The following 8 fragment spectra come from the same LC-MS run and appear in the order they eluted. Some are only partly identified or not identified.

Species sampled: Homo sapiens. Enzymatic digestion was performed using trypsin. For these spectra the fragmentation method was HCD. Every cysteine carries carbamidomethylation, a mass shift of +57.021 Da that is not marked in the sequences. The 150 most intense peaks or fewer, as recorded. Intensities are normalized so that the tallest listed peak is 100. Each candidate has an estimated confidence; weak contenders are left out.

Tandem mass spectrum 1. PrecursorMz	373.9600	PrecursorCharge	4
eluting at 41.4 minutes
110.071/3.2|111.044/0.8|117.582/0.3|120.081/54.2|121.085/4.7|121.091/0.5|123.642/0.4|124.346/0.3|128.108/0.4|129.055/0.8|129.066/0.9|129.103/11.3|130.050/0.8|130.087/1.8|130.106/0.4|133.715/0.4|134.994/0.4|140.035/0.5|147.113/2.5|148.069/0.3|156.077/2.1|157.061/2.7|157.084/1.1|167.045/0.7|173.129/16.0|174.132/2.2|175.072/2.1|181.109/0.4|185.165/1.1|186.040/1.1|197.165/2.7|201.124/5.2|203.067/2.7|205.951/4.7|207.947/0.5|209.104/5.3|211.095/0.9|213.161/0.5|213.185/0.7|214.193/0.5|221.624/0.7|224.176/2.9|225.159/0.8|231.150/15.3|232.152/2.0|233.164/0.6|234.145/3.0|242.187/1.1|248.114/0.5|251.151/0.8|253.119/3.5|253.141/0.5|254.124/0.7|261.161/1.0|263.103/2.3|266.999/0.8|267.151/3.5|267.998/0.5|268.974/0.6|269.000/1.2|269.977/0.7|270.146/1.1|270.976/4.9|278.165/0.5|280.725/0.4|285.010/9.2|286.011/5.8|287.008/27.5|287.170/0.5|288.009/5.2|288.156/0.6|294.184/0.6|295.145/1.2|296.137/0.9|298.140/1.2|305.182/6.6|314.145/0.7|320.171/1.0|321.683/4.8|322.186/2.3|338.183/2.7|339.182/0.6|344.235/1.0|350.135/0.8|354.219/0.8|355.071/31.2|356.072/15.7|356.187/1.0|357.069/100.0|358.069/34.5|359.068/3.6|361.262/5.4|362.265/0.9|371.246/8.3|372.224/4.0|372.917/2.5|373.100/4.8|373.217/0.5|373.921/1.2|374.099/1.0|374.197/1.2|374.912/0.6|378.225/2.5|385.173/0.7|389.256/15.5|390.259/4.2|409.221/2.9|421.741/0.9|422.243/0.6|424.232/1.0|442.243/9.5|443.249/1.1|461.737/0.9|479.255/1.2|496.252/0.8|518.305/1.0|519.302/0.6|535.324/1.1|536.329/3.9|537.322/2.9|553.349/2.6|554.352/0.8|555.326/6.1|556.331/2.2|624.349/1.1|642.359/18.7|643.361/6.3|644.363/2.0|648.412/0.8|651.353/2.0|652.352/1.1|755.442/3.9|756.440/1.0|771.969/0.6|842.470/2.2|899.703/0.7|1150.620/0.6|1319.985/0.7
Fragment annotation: 110.07 = imm H, 120.08 = imm F, 121.09 = imm F M+1, 129.10 = y1-H2O, 130.09 = y1-NH3, 130.11 = y1-H2O M+1, 147.11 = y1, 214.19 = a2, 221.62 = y4++, 224.18 = b2-H2O, 225.16 = b2-NH3, 234.15 = y2, 242.19 = b2, 278.17 = y5++, 287.17 = y3-H2O, 288.16 = y3-NH3, 296.14 = internal HAS, 305.18 = y3, 320.17 = internal SLH-H2O, 321.68 = y6++, 322.19 = internal LHA, 338.18 = internal SLH, 350.14 = internal FN[Deamidated]S, 361.26 = a3, 362.27 = a3 M+1, 371.25 = b3-H2O, 378.23 = y7++, 389.26 = b3, 390.26 = b3 M+1, 409.22 = internal SLHA, 421.74 = y8++, 422.24 = y8++ M+1, 424.23 = y4-H2O, 442.24 = y4, 443.25 = y4 M+1, 479.26 = y9++, 519.30 = b4-NH3, 536.33 = b4, 537.32 = y5-H2O, 555.33 = y5, 556.33 = y5 M+1, 624.35 = y6-H2O, 642.36 = y6, 643.36 = y6 M+1, 644.36 = y6 M+2, 651.35 = b5, 652.35 = b5 M+1, 755.44 = y7, 756.44 = y7 M+1, 842.47 = y8
Interpretation: KIFFN[Deamidated]SLSLHASK
Match probability: 99%
Not ruled out: none
Species: Homo sapiens

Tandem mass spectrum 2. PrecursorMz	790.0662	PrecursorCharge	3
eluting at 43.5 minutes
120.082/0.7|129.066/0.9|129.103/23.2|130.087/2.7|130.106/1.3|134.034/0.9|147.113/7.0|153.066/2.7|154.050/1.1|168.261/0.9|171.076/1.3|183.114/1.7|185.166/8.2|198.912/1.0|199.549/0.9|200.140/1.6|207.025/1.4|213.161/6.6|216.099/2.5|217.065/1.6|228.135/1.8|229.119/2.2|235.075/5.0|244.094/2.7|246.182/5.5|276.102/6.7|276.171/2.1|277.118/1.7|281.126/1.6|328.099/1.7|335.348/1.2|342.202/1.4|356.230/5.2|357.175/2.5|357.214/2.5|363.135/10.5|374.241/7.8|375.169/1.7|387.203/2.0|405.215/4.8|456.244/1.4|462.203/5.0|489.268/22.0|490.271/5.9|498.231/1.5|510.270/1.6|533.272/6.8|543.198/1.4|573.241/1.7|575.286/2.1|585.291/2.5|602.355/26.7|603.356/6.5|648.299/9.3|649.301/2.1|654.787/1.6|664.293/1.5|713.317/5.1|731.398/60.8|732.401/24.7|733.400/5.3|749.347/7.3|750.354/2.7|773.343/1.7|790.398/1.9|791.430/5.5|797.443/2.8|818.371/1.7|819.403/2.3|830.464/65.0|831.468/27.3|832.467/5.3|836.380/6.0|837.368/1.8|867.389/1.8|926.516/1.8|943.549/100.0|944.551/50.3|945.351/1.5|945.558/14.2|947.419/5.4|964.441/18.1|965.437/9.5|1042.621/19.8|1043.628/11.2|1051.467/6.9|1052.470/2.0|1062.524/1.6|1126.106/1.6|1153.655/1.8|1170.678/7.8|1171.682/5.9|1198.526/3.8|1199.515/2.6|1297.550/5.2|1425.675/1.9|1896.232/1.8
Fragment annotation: 120.08 = imm F, 129.10 = y1-H2O, 130.09 = y1-NH3, 130.11 = y1-H2O M+1, 147.11 = y1, 185.17 = internal VL-CO, 200.14 = internal QV-CO, 213.16 = internal VL, 216.10 = internal SQ, 217.07 = internal SM[Oxidation]-H2O, 228.14 = internal QV, 229.12 = internal VE, 235.08 = internal SM[Oxidation], 244.09 = internal QD, 246.18 = y2, 276.10 = internal M[Oxidation]Q, 276.17 = b2, 277.12 = internal FE, 342.20 = internal LVE, 356.23 = y3-H2O, 357.21 = y3-NH3, 363.14 = internal QSM[Oxidation], 374.24 = y3, 375.17 = internal M[Oxidation]QV, 387.20 = b3-H2O, 405.22 = b3, 456.24 = internal IDQV, 462.20 = internal SM[Oxidation]QV, 489.27 = y4, 490.27 = y4 M+1, 533.27 = b4, 602.36 = y5, 603.36 = y5 M+1, 648.30 = b5, 649.30 = b5 M+1, 654.79 = b11-H2O++, 713.32 = b12++, 731.40 = y6, 732.40 = y6 M+1, 733.40 = y6 M+2, 749.35 = b6, 750.35 = b6 M+1, 818.37 = b7-H2O, 819.40 = b14++, 830.46 = y7, 831.47 = y7 M+1, 832.47 = y7 M+2, 836.38 = b7, 926.52 = y8-NH3, 943.55 = y8, 944.55 = y8 M+1, 945.56 = y8 M+2, 947.42 = b8-NH3, 964.44 = b8, 965.44 = b8 M+1, 1042.62 = y9, 1043.63 = y9 M+1, 1051.47 = b9, 1052.47 = b9 M+1, 1153.66 = y10-NH3, 1170.68 = y10, 1171.68 = y10 M+1, 1198.53 = b10
Interpretation: KFEQDTSQSM[Oxidation]QVLVEIDQVK
Match probability: 99%
Not ruled out: none
Species: Homo sapiens

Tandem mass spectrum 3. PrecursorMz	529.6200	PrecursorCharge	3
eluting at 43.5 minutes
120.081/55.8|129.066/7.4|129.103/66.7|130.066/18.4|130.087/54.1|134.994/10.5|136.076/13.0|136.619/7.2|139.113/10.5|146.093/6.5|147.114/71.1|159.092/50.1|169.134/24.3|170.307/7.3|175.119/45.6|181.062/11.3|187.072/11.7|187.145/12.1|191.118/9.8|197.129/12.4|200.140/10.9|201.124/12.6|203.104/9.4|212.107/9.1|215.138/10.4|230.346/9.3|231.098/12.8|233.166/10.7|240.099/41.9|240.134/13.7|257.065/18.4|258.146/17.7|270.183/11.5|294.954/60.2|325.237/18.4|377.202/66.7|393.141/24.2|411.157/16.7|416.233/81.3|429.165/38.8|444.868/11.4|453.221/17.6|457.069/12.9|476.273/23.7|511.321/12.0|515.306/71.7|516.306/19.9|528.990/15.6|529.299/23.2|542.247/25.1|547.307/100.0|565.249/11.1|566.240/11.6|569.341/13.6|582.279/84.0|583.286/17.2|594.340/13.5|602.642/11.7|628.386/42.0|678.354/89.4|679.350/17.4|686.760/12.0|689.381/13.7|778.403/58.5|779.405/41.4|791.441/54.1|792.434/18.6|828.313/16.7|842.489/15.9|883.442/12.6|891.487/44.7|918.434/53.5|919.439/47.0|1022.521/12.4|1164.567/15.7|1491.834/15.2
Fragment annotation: 129.10 = y1-H2O, 130.07 = y2-NH3++, 130.09 = y1-NH3, 147.11 = y1, 159.09 = imm W, 169.13 = internal PV-CO, 197.13 = internal PV, 201.12 = internal VT, 203.10 = internal TE-CO, 231.10 = internal TE, 240.10 = b2-H2O, 258.15 = y2-H2O, 377.20 = y3, 476.27 = y4, 547.31 = y5, 582.28 = b4-H2O, 583.29 = b4-H2O M+1, 678.35 = y6, 778.40 = b6-H2O, 779.41 = b6-H2O M+1, 791.44 = y7, 891.49 = b7-H2O, 1022.52 = b8-H2O
Interpretation: Q[Deamidated]QWRPVLMAVTEK
Match probability: 65%
Not ruled out: QQWRPVLMAVTEK isolated at M+1 - 30%; QQ[Deamidated]WRPVLMAVTEK - 5%
Species: Homo sapiens

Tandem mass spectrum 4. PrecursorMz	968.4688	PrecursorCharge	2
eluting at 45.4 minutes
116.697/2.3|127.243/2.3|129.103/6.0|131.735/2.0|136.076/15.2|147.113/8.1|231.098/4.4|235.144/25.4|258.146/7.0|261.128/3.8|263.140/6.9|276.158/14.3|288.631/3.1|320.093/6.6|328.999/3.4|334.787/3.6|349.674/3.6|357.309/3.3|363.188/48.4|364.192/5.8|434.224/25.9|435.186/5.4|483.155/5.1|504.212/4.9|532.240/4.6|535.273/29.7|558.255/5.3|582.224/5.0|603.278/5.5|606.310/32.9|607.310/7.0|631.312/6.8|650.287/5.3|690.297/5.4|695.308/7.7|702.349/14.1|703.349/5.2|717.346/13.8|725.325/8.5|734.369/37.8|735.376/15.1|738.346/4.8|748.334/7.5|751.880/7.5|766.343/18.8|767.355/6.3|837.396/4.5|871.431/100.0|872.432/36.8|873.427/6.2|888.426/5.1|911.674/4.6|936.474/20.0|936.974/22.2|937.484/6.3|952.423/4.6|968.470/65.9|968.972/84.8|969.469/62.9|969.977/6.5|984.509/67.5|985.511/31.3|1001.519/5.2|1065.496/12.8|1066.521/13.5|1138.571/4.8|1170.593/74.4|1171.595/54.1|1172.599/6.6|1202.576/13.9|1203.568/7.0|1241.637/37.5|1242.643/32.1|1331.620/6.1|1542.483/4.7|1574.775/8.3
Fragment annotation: 129.10 = y1-H2O, 136.08 = imm Y, 147.11 = y1, 235.14 = a2, 258.15 = y2-H2O, 261.13 = internal M[Oxidation]L, 263.14 = b2, 276.16 = y2, 320.09 = internal GDM[Oxidation], 363.19 = y3, 364.19 = y3 M+1, 434.22 = y4, 435.19 = b4, 535.27 = y5, 582.22 = b5, 606.31 = y6, 607.31 = y6 M+1, 631.31 = b6-CH4SO, 695.31 = b6, 702.35 = b7-CH4SO, 703.35 = b7-CH4SO M+1, 717.35 = y7-NH3, 734.37 = y7, 735.38 = y7 M+1, 738.35 = a7, 748.33 = b7-H2O, 766.34 = b7, 837.40 = y15++, 871.43 = y8, 872.43 = y8 M+1, 888.43 = b8-CH4SO, 936.47 = precursor-CH4SO++, 936.97 = precursor-CH4SO++ M+1, 937.48 = precursor-CH4SO++ M+2, 952.42 = b8, 968.47 = precursor++, 968.97 = precursor++ M+1, 969.47 = precursor++ M+2, 969.98 = precursor++ M+3, 984.51 = y9, 985.51 = y9 M+1, 1138.57 = b10-CH4SO, 1170.59 = y10, 1171.60 = y10 M+1, 1172.60 = y10 M+2, 1202.58 = b10, 1241.64 = y11, 1242.64 = y11 M+1
Interpretation: YVGDM[Oxidation]LAWLHQATASEK
Match probability: 99%
Not ruled out: none
Species: Homo sapiens

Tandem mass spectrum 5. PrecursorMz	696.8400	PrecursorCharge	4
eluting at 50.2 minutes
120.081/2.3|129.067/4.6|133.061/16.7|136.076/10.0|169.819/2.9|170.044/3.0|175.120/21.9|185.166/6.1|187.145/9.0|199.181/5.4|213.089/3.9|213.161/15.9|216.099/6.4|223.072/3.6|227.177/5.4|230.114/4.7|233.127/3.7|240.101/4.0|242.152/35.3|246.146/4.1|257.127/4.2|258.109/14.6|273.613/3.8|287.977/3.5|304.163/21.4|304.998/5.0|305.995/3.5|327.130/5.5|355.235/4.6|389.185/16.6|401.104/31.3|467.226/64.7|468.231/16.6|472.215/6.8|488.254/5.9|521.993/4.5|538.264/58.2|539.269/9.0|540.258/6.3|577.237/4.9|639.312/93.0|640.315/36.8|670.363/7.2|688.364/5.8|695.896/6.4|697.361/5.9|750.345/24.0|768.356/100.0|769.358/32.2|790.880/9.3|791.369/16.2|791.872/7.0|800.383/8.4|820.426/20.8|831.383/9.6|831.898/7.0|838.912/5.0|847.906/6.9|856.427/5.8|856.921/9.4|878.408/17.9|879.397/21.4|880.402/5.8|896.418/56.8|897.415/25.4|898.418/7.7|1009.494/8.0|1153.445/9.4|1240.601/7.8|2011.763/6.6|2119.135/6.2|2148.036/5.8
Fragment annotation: 129.07 = internal AG, 136.08 = imm Y, 175.12 = y1, 199.18 = internal LL-CO, 216.10 = b2, 227.18 = internal LL, 230.11 = internal QT, 240.10 = internal EQ-H2O, 242.15 = internal LQ, 257.13 = internal QQ, 258.11 = internal EQ, 304.16 = y2, 327.13 = b3-NH3, 355.24 = internal LLQ, 467.23 = y3, 468.23 = y3 M+1, 472.22 = b4, 538.26 = y4, 539.27 = y4 M+1, 639.31 = y5, 640.32 = y5 M+1, 750.35 = y6-H2O, 768.36 = y6, 769.36 = y6 M+1, 878.41 = y7-H2O, 879.40 = y7-NH3, 880.40 = y7-NH3 M+1, 896.42 = y7, 897.42 = y7 M+1, 898.42 = y7 M+2, 1009.49 = y8
Interpretation: TNQQTAGLEIM[Oxidation]EQMALLQETAYER
Match probability: 45%
Not ruled out: TNQQTAGLEIMEQM[Oxidation]ALLQETAYER - 45%
Species: Homo sapiens

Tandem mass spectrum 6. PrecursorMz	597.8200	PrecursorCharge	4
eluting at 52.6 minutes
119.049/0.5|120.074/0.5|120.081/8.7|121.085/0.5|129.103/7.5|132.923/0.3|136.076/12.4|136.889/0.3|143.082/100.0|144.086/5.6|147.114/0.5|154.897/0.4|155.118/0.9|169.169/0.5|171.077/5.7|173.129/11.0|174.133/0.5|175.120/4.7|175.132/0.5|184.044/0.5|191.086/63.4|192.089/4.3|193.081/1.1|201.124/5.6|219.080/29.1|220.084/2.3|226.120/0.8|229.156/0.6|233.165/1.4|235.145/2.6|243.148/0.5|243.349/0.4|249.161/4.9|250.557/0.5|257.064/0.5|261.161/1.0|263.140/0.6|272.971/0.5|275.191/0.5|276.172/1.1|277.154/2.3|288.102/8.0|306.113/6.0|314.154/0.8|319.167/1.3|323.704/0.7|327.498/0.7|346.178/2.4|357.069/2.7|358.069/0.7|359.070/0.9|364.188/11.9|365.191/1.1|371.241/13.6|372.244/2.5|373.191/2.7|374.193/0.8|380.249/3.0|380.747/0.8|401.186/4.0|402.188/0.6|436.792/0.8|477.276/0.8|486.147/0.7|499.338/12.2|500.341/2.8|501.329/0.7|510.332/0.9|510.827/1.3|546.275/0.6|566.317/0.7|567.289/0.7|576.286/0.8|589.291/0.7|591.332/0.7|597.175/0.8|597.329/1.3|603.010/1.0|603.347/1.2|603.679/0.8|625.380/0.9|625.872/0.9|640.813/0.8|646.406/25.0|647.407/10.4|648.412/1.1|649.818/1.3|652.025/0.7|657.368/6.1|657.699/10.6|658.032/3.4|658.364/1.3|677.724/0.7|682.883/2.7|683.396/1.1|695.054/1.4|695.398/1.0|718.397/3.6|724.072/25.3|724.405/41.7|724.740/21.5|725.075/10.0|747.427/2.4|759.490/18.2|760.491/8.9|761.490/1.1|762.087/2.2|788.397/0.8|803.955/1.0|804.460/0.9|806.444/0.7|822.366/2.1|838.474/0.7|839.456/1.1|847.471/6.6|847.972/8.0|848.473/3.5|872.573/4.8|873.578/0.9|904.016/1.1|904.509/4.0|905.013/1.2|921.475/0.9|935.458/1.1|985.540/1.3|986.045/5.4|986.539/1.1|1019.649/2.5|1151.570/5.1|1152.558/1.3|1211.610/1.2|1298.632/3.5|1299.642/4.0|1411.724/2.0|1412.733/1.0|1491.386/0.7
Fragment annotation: 120.08 = imm F, 121.09 = imm F M+1, 136.08 = imm Y, 173.13 = internal SL-CO, 174.13 = internal SL-CO M+1, 175.12 = y1, 191.09 = a2, 192.09 = a2 M+1, 201.12 = internal SL, 219.08 = b2, 220.08 = b2 M+1, 233.17 = internal FI-CO, 243.15 = internal NK, 249.16 = internal LY-CO, 261.16 = internal FI, 276.17 = internal FK, 277.15 = internal LY, 288.10 = b3-H2O, 306.11 = b3, 323.70 = y5++, 346.18 = internal SLY-H2O, 364.19 = internal SLY, 365.19 = internal SLY M+1, 371.24 = y3, 372.24 = y3 M+1, 380.25 = y6++, 380.75 = y6++ M+1, 401.19 = b4-H2O, 402.19 = b4-H2O M+1, 436.79 = y7++, 477.28 = internal SLYL, 499.34 = y4, 500.34 = y4 M+1, 510.33 = y8++, 603.01 = y15+++, 603.35 = y15+++ M+1, 603.68 = y15+++ M+2, 625.38 = y10++, 646.41 = y5, 647.41 = y5 M+1, 648.41 = y5 M+2, 657.37 = y16+++, 657.70 = y16+++ M+1, 658.03 = y16+++ M+2, 658.36 = y16+++ M+3, 682.88 = y11++, 695.05 = y17+++, 724.07 = y18+++, 724.41 = y18+++ M+1, 724.74 = y18+++ M+2, 725.08 = y18+++ M+3, 759.49 = y6, 760.49 = y6 M+1, 761.49 = y6 M+2, 803.96 = y13++, 804.46 = y13++ M+1, 838.47 = y14-H2O++, 847.47 = y14++, 847.97 = y14++ M+1, 848.47 = y14++ M+2, 872.57 = y7, 873.58 = y7 M+1, 904.02 = y15++, 985.54 = y16++, 1019.65 = y8
Interpretation: SMSLYLSNKDTEFILFKPVR
Match probability: 90%
Not ruled out: none
Species: Homo sapiens

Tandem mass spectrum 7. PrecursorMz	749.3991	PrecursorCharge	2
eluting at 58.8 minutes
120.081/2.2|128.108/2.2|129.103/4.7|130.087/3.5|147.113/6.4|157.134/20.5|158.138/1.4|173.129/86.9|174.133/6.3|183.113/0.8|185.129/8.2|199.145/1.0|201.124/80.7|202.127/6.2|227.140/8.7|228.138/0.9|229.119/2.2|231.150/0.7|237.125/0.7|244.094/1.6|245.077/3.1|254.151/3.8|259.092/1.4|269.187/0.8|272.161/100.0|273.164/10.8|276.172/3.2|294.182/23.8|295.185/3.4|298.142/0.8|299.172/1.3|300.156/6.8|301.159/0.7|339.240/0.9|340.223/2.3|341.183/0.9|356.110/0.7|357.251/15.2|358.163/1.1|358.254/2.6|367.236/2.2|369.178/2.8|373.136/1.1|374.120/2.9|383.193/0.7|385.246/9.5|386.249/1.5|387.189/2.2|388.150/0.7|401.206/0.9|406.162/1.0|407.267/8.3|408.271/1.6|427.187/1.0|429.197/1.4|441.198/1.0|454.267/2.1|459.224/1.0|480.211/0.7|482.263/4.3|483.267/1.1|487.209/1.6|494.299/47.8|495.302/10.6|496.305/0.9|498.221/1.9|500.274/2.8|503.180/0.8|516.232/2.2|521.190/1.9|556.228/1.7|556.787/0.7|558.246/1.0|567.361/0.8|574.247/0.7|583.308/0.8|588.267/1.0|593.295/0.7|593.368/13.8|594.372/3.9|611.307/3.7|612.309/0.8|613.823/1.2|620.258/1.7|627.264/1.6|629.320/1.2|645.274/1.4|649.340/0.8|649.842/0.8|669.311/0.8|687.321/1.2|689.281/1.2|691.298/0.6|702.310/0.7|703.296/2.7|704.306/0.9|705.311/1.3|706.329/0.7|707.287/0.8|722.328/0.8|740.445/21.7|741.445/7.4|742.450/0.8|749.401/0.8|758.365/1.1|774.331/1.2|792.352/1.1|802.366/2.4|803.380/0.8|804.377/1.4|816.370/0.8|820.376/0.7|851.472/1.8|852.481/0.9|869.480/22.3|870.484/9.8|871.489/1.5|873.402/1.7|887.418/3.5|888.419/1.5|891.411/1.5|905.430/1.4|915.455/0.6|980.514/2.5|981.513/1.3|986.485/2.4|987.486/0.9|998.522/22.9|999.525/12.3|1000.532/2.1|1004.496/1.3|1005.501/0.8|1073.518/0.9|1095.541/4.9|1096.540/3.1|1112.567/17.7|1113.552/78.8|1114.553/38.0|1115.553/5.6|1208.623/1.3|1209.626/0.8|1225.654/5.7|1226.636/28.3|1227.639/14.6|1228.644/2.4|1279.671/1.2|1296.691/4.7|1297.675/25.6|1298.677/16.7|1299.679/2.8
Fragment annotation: 120.08 = imm F, 129.10 = y1-H2O, 130.09 = y1-NH3, 147.11 = y1, 157.13 = internal LA-CO, 158.14 = internal LA-CO M+1, 173.13 = a2, 174.13 = a2 M+1, 183.11 = b2-H2O, 185.13 = internal LA, 201.12 = b2, 202.13 = b2 M+1, 229.12 = internal IN[Deamidated], 245.08 = internal N[Deamidated]E, 254.15 = b3-H2O, 259.09 = internal EE, 272.16 = b3, 273.16 = b3 M+1, 276.17 = y2-H2O, 294.18 = y2, 295.19 = y2 M+1, 300.16 = internal AIN[Deamidated], 301.16 = internal AIN[Deamidated] M+1, 356.11 = internal N[Deamidated]EE-H2O, 357.25 = a4, 358.16 = internal IN[Deamidated]E, 358.25 = a4 M+1, 367.24 = b4-H2O, 374.12 = internal N[Deamidated]EE, 385.25 = b4, 386.25 = b4 M+1, 388.15 = internal EEF-H2O, 406.16 = internal EEF, 407.27 = y3, 408.27 = y3 M+1, 429.20 = internal AIN[Deamidated]E, 482.26 = b5-H2O, 483.27 = b5-H2O M+1, 487.21 = internal IN[Deamidated]EE, 494.30 = y4, 495.30 = y4 M+1, 496.31 = y4 M+2, 500.27 = b5, 521.19 = internal N[Deamidated]EEF, 593.37 = y5, 594.37 = y5 M+1, 611.31 = b6-H2O, 612.31 = b6-H2O M+1, 613.82 = y10++, 629.32 = b6, 649.34 = y11++, 649.84 = y11++ M+1, 749.40 = precursor++, 758.37 = b7, 851.47 = y7-H2O, 852.48 = y7-H2O M+1, 869.48 = y7, 870.48 = y7 M+1, 871.49 = y7 M+2, 887.42 = b8-H2O, 888.42 = b8-H2O M+1, 905.43 = b8, 980.51 = y8-H2O, 981.51 = y8-H2O M+1, 986.49 = b9-H2O, 987.49 = b9-H2O M+1, 998.52 = y8, 999.53 = y8 M+1, 1000.53 = y8 M+2, 1004.50 = b9, 1005.50 = b9 M+1, 1073.52 = b10-H2O, 1095.54 = y9-H2O, 1096.54 = y9-H2O M+1, 1113.55 = y9, 1114.55 = y9 M+1, 1115.55 = y9 M+2, 1208.62 = y10-H2O, 1209.63 = y10-H2O M+1, 1226.64 = y10, 1227.64 = y10 M+1, 1228.64 = y10 M+2, 1279.67 = y11-H2O, 1297.68 = y11, 1298.68 = y11 M+1, 1299.68 = y11 M+2
Interpretation: SLAIN[Deamidated]EEFVSIFK
Match probability: 99%
Not ruled out: none
Species: Homo sapiens

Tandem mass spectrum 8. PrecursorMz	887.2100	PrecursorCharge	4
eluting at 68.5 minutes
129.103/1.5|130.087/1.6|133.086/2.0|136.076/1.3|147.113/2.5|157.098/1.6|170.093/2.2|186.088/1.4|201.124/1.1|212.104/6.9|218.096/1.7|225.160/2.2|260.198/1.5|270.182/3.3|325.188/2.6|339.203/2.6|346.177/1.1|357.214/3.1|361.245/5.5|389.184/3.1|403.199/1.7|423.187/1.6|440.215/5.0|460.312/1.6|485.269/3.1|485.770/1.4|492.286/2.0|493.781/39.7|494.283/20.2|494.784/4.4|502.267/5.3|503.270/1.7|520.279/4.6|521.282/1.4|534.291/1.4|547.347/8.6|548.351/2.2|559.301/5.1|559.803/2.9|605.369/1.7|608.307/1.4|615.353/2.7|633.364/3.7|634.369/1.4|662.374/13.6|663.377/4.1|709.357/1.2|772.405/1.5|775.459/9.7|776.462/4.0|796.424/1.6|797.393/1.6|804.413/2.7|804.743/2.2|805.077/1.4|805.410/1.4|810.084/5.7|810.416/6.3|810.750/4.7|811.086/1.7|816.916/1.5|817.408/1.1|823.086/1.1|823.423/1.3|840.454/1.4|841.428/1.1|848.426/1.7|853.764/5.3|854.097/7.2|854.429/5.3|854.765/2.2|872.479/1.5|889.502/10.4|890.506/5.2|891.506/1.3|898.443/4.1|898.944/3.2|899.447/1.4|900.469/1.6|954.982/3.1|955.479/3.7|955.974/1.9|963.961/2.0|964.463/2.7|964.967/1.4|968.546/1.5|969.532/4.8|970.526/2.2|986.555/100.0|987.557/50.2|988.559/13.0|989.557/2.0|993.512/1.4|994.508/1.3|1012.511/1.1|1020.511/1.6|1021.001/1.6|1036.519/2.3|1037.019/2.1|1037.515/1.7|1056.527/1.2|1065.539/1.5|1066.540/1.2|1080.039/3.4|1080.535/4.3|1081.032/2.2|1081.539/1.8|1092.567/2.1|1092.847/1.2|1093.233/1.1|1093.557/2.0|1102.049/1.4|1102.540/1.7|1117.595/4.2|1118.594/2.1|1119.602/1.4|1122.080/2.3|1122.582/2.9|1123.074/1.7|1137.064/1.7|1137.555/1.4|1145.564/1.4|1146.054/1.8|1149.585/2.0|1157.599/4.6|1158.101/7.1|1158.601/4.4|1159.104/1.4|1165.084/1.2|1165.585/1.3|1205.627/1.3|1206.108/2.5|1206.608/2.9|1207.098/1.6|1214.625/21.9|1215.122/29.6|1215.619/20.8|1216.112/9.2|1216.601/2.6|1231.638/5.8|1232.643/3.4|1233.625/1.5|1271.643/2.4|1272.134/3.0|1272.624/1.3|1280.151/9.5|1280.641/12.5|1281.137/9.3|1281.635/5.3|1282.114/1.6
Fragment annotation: 129.10 = a2, 130.09 = y1-NH3, 136.08 = imm Y, 147.11 = y1, 157.10 = b2, 186.09 = internal QG, 201.12 = internal LS, 212.10 = internal PN, 260.20 = y2, 270.18 = b3, 325.19 = internal PNL, 339.20 = b4-H2O, 357.21 = b4, 361.25 = y3, 440.22 = internal PNLD, 460.31 = y4, 485.27 = y9-NH3++, 485.77 = y9-NH3++ M+1, 492.29 = a5, 493.78 = y9++, 494.28 = y9++ M+1, 494.78 = y9++ M+2, 502.27 = b5-H2O, 503.27 = b5-H2O M+1, 520.28 = b5, 521.28 = b5 M+1, 547.35 = y5, 548.35 = y5 M+1, 559.30 = y10++, 559.80 = y10++ M+1, 605.37 = a6, 615.35 = b6-H2O, 633.36 = b6, 634.37 = b6 M+1, 662.37 = y6, 663.38 = y6 M+1, 775.46 = y7, 776.46 = y7 M+1, 796.42 = b7, 810.08 = b22+++, 810.42 = b22+++ M+1, 810.75 = b22+++ M+2, 811.09 = b22+++ M+3, 853.76 = b23+++, 854.10 = b23+++ M+1, 854.43 = b23+++ M+2, 854.77 = b23+++ M+3, 872.48 = y8-NH3, 889.50 = y8, 890.51 = y8 M+1, 891.51 = y8 M+2, 968.55 = y9-H2O, 969.53 = y9-NH3, 986.56 = y9, 987.56 = y9 M+1, 988.56 = y9 M+2, 989.56 = y9 M+3, 993.51 = b17++, 1056.53 = b19-H2O++, 1065.54 = b19++, 1117.60 = y10, 1118.59 = y10 M+1, 1119.60 = y10 M+2, 1122.08 = b20++, 1122.58 = b20++ M+1, 1123.07 = b20++ M+2, 1157.60 = b21++, 1158.10 = b21++ M+1, 1158.60 = b21++ M+2, 1159.10 = b21++ M+3, 1206.11 = b22-NH3++, 1206.61 = b22-NH3++ M+1, 1214.63 = b22++, 1215.12 = b22++ M+1, 1215.62 = b22++ M+2, 1216.11 = b22++ M+3, 1231.64 = y11, 1232.64 = y11 M+1, 1280.15 = b23++
Interpretation: VGLSYIYNTVQQHKPEQGSLANMPNLDSVTLK isolated at M+1
Match probability: 90%
Not ruled out: none
Species: Homo sapiens